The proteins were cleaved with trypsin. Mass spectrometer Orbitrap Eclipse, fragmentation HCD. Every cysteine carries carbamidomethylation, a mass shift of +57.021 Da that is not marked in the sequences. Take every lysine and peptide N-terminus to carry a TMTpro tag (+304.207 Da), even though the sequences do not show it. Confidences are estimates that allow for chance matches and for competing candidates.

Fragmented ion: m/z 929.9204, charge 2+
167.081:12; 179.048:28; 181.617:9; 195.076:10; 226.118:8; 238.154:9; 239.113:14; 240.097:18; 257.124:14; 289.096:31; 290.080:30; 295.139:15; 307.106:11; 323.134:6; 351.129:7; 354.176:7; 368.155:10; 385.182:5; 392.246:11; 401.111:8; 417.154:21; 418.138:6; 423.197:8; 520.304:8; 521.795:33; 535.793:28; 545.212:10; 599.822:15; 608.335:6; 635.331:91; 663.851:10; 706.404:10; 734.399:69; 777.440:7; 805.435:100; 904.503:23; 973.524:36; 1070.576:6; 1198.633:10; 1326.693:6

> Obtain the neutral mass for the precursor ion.
1857.826 Da, calculated as (m/z − 1.00728) × 2.

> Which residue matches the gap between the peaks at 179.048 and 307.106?
The difference is 128.058, which corresponds to glutamine (Q), residue mass 128.059.

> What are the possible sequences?
SQDVAVS(+79.97)PQQQQC
Conf.: 0.99
Also possible: nothing close

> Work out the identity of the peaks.
y1 (179.05); int(PQ) (226.12); int(QQ) (257.12); y2-H2O (289.10); y2-NH3 (290.08); y2 (307.11); int(PQQ) (354.18); int(QQQ) (385.18); b1 (392.25); y3-H2O (417.15); y3-NH3 (418.14); b2 (520.30); y4-H2O (545.21); b3 (635.33); a4 (706.40); b4 (734.40); a5 (777.44); b5 (805.44); b6 (904.50); b7-H3PO4 (973.52); b8-H3PO4 (1070.58); b9-H3PO4 (1198.63); b10-H3PO4 (1326.69)

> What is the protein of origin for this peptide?
Enhancer of mRNA-decapping protein 3 (EDC3, Q96F86), residues 125 to 137.

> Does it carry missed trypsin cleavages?
No missed cleavages.

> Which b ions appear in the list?
b1, b2, b3, b4, b5 and b6.

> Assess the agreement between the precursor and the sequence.
The calculated m/z equals 929.9199; accordingly, the error equals +0.5 ppm.